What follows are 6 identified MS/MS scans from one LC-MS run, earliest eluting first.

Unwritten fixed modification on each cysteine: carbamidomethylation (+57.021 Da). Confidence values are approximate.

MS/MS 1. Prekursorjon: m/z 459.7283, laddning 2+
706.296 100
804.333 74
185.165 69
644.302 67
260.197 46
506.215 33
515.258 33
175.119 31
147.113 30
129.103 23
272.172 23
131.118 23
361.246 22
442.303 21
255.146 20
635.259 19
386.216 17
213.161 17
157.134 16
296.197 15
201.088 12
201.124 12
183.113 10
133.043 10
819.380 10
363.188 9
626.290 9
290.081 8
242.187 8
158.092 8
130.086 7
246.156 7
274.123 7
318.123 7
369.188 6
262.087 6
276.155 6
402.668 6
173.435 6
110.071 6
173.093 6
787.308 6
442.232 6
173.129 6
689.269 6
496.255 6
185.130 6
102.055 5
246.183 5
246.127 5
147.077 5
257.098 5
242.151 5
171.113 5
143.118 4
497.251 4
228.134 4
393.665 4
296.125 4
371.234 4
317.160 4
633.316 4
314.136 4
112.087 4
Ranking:
- VIAEGNCR - 0.99
Mods: only the fixed ones
Intensity explained: 33%
Cleavages seen: 5 of 7
Explained peaks: 102.055 imm(E); 112.087 imm(R-NH3); 133.043 imm(C(cam)); 158.092 y1-NH3; 175.119 y1; 185.165 a2; 213.161 b2; 318.123 y2-NH3; 506.215 y4; 635.259 y5; 689.269 y6-NH3; 706.296 y6; 819.380 y7

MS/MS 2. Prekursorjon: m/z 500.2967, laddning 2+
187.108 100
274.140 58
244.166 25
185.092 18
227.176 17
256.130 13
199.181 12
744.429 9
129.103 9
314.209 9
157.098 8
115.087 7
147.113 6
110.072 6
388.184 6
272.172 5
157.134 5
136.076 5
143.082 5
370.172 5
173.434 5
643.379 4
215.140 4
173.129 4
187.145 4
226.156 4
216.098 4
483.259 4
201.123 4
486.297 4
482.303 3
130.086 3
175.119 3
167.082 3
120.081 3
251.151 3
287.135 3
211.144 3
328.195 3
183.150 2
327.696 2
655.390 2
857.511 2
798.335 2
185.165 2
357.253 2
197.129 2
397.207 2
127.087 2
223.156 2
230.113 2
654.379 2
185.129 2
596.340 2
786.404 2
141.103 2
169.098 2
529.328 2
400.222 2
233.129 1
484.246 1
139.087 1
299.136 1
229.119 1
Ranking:
- AALTNTAIPK - 0.90
Mods: none
Intensity explained: 17%
Cleavages seen: 6 of 9
Explained peaks: 115.087 a2; 129.103 y1-H2O; 130.086 y1-NH3; 143.082 b2; 147.113 y1; 226.156 y2-H2O; 244.166 y2; 357.253 y3; 643.379 y6; 744.429 y7; 857.511 y8

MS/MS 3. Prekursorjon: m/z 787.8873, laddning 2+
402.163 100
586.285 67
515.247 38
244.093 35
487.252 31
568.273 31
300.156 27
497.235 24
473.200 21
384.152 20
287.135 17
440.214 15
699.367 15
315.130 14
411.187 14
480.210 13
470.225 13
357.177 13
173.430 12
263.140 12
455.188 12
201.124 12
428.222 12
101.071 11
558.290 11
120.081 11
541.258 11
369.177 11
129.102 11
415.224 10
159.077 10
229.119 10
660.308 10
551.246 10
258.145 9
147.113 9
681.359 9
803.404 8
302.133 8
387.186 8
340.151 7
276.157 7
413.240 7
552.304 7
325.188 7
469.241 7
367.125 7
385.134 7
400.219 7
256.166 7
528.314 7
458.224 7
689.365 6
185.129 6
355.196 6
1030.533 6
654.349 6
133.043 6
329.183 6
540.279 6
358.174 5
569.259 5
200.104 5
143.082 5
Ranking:
- AAICENINHYIEK - 0.90
Mods: only the fixed ones
Intensity explained: 10%
Cleavages seen: 8 of 12
Explained peaks: 129.102 y1-H2O; 133.043 imm(C(cam)); 143.082 b2; 147.113 y1; 256.166 b3; 258.145 y2-H2O; 276.157 y2; 552.304 y4; 660.308 y10 2+; 689.365 y5; 803.404 y6; 1030.533 y8

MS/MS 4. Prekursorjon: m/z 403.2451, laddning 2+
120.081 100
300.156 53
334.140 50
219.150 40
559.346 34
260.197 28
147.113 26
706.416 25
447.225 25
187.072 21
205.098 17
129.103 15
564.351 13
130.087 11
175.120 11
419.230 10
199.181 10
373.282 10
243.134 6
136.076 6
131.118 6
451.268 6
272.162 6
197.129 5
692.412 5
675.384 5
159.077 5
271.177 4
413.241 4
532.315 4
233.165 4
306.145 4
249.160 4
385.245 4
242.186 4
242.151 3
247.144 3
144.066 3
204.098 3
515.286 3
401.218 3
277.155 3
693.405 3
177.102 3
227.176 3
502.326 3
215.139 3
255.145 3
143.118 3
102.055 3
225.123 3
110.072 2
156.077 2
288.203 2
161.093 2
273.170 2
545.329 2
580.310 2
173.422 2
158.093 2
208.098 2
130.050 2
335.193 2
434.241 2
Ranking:
- VFGELIK - 0.98
Mods: none
Intensity explained: 77%
Cleavages seen: 6 of 6
Explained peaks: 102.055 imm(E); 120.081 imm(F); 129.103 y1-H2O; 130.087 y1-NH3; 147.113 y1; 159.077 int(GE-CO); 177.102 int(FG-CO); 187.072 int(GE); 199.181 int(LI-CO); 205.098 int(FG); 215.139 int(EL-CO); 219.150 a2; 225.123 int(EL-H2O); 227.176 int(LI); 242.186 y2-H2O; 243.134 int(EL); 247.144 b2; 260.197 y2; 300.156 int(GEL); 334.140 int(FGE); 373.282 y3; 413.241 int(GELI); 447.225 int(FGEL); 502.326 y4; 559.346 y5; 706.416 y6

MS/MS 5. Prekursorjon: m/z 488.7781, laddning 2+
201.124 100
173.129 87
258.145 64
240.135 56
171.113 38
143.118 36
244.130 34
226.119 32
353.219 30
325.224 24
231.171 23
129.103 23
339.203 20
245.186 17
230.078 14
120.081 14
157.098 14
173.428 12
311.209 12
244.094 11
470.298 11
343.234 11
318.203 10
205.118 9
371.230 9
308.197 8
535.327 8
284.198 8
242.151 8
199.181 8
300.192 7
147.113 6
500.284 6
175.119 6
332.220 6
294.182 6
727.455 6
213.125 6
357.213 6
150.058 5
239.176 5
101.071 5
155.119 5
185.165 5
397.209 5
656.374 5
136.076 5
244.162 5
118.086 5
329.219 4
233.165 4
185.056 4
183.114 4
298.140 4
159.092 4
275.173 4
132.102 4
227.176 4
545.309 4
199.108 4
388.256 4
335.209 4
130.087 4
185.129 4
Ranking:
- DNLVFLQK - 0.90
Mods: none
Intensity explained: 17%
Cleavages seen: 5 of 7
Explained peaks: 101.071 imm(Q); 120.081 imm(F); 129.103 y1-H2O; 130.087 y1-NH3; 147.113 y1; 230.078 b2; 258.145 y2-NH3; 275.173 y2; 371.230 y3-NH3; 388.256 y3; 535.327 y4

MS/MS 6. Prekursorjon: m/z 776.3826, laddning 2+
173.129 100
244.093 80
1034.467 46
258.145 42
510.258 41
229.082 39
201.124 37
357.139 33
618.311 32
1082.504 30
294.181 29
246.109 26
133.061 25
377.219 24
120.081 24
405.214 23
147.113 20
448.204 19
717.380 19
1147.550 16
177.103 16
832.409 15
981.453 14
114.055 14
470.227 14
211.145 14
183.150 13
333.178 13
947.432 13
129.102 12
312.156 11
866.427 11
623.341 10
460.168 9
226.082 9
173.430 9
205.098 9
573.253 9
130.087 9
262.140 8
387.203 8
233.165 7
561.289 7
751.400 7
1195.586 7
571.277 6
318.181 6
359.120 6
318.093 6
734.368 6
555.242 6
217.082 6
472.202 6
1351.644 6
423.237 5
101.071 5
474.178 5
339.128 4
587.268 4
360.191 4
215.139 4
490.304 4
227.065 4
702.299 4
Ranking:
- SIGFISDDVGLDADK - 0.99
Mods: none
Intensity explained: 50%
Cleavages seen: 13 of 14
Explained peaks: 120.081 imm(F); 129.102 y1-H2O; 130.087 y1-NH3; 147.113 y1; 173.129 a2; 177.103 int(GF-CO); 201.124 b2; 205.098 int(GF); 258.145 b3; 262.140 y2; 318.093 int(SDD); 318.181 int(IGF); 333.178 y3; 377.219 a4; 387.203 b4-H2O; 405.214 b4; 448.204 y4; 561.289 y5; 618.311 y6; 717.380 y7; 832.409 y8; 947.432 y9; 1034.467 y10; 1147.550 y11; 1351.644 y13

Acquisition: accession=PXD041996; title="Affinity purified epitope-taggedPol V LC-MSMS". In terms of species, the sample is from Arabidopsis thaliana. RNA polymerase V was affinity purified from an Arabidopsis thaliana T87 cell line stably expressing FLAG-tagged NRPE1 and analysed by LC-MS/MS to confirm its subunit composition, supporting a cryo-EM structure of the Pol V elongation complex bound to KTF1. A single run was acquired. Conditions of this sample: strain: T87 cell line; material: cultured cells; genotype: stably expressing 3xFLAG-10xHis-NRPE1 and GFP; extract: anti-FLAG affinity purified Pol V complex; medium: JPL3 medium. For digestion, trypsin was used. Fragmentation by HCD; spectra measured on Q Exactive.